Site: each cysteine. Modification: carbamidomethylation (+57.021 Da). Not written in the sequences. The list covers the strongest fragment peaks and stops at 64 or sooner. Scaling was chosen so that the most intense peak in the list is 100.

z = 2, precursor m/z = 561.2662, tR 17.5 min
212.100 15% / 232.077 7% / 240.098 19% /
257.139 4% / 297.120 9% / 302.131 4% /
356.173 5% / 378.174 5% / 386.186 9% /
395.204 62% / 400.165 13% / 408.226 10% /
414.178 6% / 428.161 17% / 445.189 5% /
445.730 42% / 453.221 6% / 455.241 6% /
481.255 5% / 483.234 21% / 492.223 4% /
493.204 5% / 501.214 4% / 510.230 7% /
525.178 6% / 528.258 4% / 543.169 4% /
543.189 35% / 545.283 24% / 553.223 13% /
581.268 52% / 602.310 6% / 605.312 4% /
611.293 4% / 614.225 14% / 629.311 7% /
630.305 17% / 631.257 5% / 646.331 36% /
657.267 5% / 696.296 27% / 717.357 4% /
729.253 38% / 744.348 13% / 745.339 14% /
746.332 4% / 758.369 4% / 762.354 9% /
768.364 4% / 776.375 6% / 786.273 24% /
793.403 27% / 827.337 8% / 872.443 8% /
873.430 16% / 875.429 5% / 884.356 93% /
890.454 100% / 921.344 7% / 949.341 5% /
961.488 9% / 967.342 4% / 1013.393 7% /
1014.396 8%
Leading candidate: CAPFTHFNK (99%)
Formula: C51H72N14O13S
Monoisotopic mass: 1120.5124 Da
Explained intensity: 40%
Backbone bonds with an ion: 6 of 8
Fragment ions:
408.226: y3
545.283: y4
646.331: y5
793.403: y6
890.454: y7
445.730: y7(2+)
961.488: y8
481.255: y8(2+)
232.077: b2
528.258: y4-NH3
629.311: y5-NH3
776.375: y6-NH3
872.443: y7-H2O
873.430: y7-NH3
696.296: b6-H2O
386.186: FTH internal
483.234: PFTH internal
630.305: PFTHF internal
744.348: PFTHFN internal

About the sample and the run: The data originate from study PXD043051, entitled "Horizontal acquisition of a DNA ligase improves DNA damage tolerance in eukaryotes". The sample is from Adineta vaga. Conditions of this sample: material: whole animal soluble protein extract. Protein digestion was performed with trypsin. The peptides were measured on timsTOF Pro.